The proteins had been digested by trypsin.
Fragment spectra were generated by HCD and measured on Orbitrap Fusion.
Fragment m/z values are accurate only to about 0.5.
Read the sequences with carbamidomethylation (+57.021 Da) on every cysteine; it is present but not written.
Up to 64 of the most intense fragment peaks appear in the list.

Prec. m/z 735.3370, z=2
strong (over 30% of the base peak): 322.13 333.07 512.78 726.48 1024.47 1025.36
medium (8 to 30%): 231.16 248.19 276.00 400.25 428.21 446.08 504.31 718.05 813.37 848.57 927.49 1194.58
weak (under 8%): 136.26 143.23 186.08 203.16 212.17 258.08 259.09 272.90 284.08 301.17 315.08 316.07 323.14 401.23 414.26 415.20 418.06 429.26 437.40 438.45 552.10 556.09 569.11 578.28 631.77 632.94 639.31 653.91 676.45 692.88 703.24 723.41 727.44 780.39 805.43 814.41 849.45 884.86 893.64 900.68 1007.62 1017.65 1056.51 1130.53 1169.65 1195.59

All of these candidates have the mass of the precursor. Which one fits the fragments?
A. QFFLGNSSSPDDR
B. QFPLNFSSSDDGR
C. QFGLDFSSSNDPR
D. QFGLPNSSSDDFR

Option: D; peptide: QFGLPNSSSDDFR.

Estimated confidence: near certain, 99%
Annotation:
y(9) 1024.47
y(2) 322.13
y(9)(2+) 512.78
y(9) iso1 1025.36
b(3) 333.07
b(2) 276.00
b(4)-H2O 428.21
a(2) 248.19
y(7) 813.37
y(8) 927.49
b(4) 446.08
y(11) 1194.58
b(3)-H2O 315.08
y(3) 437.40
b(11)-H2O 1130.53
y(11) iso1 1195.59
b(2)-H2O 258.08
y(4) 552.10